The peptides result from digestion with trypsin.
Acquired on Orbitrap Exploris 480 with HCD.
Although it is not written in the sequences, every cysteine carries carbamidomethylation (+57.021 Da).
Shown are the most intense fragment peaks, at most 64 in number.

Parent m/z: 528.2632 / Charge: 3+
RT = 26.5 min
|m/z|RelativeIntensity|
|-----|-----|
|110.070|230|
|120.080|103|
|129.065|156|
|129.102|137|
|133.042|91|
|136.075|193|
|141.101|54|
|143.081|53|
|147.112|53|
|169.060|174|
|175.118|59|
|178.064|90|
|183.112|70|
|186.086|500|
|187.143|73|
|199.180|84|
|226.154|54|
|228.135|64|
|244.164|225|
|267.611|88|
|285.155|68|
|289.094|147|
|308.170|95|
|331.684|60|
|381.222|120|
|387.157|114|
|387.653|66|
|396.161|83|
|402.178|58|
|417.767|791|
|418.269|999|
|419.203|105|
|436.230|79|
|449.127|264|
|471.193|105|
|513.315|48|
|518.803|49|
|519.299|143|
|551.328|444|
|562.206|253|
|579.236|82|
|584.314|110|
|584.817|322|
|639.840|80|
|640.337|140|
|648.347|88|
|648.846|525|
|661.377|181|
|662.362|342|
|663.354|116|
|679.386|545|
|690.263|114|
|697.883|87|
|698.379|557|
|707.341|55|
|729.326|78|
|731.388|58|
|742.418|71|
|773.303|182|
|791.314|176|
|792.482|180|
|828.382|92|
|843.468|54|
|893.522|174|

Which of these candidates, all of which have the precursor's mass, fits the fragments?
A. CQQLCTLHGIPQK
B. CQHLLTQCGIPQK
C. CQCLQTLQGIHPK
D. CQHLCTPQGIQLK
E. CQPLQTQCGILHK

Best fit: C
Compare the matched b and y ions: 7 for A, 2 for B, 12 for C, 2 for D and 2 for E.

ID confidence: confident
Assignments:
110.070: immonium H
129.102: y1-H2O+
133.042: a1+
147.112: y1+
226.154: y2-H2O+
244.164: y2+
289.094: b2+
308.170: internal-GIH
331.684: y6-NH3++
381.222: y3+
402.178: internal-QCL
436.230: internal-QGIH
449.127: b3+
551.328: y5+
562.206: b4+
662.362: y6-NH3+
679.386: y6+
690.263: b5+
773.303: b6-H2O+
791.314: b6+
792.482: y7+
893.522: y8+